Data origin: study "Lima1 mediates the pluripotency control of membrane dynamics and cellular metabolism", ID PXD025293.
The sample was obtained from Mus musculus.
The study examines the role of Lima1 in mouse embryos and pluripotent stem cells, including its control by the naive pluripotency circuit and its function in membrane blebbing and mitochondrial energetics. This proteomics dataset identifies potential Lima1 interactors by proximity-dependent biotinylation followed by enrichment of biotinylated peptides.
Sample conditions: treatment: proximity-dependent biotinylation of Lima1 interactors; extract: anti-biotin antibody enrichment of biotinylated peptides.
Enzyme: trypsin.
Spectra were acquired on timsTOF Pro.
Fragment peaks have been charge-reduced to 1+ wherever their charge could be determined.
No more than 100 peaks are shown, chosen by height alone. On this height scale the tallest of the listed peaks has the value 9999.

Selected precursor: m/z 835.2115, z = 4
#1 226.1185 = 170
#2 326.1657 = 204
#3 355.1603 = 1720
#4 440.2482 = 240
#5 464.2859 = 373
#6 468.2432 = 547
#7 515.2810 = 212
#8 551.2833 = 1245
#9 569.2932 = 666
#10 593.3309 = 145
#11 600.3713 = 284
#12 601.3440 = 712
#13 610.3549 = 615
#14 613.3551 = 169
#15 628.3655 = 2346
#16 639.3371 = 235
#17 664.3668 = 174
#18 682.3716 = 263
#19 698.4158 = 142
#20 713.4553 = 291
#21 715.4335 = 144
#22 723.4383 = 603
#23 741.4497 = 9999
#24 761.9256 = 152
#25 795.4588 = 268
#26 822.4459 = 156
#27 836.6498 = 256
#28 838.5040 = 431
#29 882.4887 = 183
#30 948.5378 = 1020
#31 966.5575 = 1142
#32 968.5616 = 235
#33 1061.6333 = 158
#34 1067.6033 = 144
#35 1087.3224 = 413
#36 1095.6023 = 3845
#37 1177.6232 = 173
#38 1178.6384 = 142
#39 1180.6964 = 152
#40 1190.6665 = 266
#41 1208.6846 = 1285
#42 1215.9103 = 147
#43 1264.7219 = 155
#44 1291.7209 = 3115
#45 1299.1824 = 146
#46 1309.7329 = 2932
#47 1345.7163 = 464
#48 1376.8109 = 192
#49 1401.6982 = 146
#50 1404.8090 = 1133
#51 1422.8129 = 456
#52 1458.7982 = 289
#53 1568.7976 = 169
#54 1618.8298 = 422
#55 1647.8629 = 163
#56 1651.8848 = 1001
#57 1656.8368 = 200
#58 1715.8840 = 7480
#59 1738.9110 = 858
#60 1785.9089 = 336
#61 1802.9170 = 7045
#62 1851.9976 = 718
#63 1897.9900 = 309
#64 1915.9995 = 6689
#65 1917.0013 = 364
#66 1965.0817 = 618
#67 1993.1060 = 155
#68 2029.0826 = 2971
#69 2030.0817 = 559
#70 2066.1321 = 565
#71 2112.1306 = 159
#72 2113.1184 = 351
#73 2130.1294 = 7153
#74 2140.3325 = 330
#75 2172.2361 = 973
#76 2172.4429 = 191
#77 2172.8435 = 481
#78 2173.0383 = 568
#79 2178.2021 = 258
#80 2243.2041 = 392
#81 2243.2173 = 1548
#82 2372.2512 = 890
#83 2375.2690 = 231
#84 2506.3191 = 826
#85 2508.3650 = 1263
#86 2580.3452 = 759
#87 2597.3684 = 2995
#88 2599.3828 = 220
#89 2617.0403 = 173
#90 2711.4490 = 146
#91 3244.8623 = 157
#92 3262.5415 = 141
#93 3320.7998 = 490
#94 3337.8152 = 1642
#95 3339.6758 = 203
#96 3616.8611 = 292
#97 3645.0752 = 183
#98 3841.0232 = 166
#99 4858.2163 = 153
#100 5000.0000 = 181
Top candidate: KGELSIIPQEITLLSPC[+57.0215]LHM[+15.9949]LPHLHFGLK [99%]
Elemental formula: C153H249N39O40S2
Calculated monoisotopic mass: 3336.8090 Da
Precursor error: +2.3 ppm
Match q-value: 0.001
From protein: Lysine--tRNA ligase (Kars1, Q99MN1)
Protein positions: 191-219
Protein's organism: Mus musculus
Measured neutral mass: 3336.817 Da
Stretches of unproven order: K1-S5, H19-L21, P22-L24, F26-K29
Identified fragments:
* 464.29 = y4
* 601.34 = y5 +H
* 948.54 = y8 +PHL
* 1345.72 = y11 +HM[+15.9949]L
* 1458.80 = y12 +L
* 1618.83 = y13 +C[+57.0215]
* 1715.88 = y14 +P
* 1802.92 = y15 +S
* 1916.00 = y16 +L
* 639.34 = y16 3+
* 2029.08 = y17 +L
* 2243.22 = y19 +IT
* 2372.25 = y20 +E
* 2597.37 = y22 +PQ
* 1299.18 = y22 2+
* 515.28 = b5
* 628.37 = b6 +I
* 741.45 = b7 +I
* 838.50 = b8 +P
* 966.56 = b9 +Q
* 1095.60 = b10 +E
* 1208.68 = b11 +I
* 1309.73 = b12 +T
* 1422.81 = b13 +L
* 1993.11 = b18
* 1651.88 = y14-CH4SO
* 1738.91 = y15-CH4SO
* 1852.00 = y16-CH4SO
* 1897.99 = y16-H2O
* 1965.08 = y17-CH4SO
* 2066.13 = y18-CH4SO
* 1177.62 = y20-H2O 2+
* 2580.35 = y22-NH3
* 610.35 = b6-H2O
* 723.44 = b7-H2O
* 1190.67 = b11-H2O
* 1291.72 = b12-H2O
* 1404.81 = b13-H2O
* 2112.13 = b19-H2O
* 2113.12 = b19-NH3
* 600.37 = a6
* 713.46 = a7
* 1067.60 = a10
* 1180.70 = a11
* 3337.82 = parent
* 226.12 = internal-PQ
* 355.16 = internal-PQE
* 468.24 = internal-IPQE
* 569.29 = internal-PQEIT
* 682.37 = internal-PQEITL
* 1917.00 = y16 13C
* 2030.08 = y17 13C